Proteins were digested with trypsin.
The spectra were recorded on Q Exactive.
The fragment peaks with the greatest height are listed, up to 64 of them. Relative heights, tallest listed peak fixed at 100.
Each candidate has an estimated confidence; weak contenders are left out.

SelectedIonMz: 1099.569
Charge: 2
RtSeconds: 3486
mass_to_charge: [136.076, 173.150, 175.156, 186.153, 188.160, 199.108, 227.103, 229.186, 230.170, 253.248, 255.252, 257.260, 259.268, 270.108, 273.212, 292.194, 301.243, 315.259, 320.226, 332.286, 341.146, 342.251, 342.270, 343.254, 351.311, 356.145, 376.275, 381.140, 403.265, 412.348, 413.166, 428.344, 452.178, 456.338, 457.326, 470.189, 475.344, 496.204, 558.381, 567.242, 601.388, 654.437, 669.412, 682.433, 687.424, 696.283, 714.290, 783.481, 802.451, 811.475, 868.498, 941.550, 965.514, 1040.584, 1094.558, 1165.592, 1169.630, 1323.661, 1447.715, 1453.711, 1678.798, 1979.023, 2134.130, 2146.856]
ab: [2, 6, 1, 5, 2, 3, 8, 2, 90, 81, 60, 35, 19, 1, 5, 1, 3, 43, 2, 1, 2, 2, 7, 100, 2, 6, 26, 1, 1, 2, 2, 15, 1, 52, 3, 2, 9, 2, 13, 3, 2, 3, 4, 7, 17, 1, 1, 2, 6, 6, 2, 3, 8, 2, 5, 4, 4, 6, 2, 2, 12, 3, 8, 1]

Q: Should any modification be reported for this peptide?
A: Yes. Modification entry: a TMT 6/10/11-plex tag on the N-terminus, oxidation on M13 and a TMT 6/10/11-plex tag on K15.

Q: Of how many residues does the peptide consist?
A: The peptide has 15 residues.

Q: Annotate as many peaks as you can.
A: 376.275 y1 +K(tmt); 475.344 y2 +V; 343.254 b1 +(tmt)-L; 456.338 b2 +L; 682.433 b4 +PE; 811.475 b5 +E; 868.498 b6 +G; 1040.584 b8 +TA; 1169.630 b9 +E; 1447.715 b11 +YD; 558.381 y3-CH4SO; 687.424 y4-CH4SO; 802.451 y5-CH4SO; 965.514 y6-CH4SO; 1094.558 y7-CH4SO; 1165.592 y8-CH4SO; 1323.661 y10-CH4SO; 1678.798 y13-CH4SO; 315.259 a1; 428.344 a2; 654.437 a4; 783.481 a5; 356.145 int(PEE); 413.166 int(PEEG); 136.076 immonium Y; 230.170 cleaved tag

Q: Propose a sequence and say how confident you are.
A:
1. (tmt)-LLPEEGTAEYDEM(ox)VK(tmt)	99%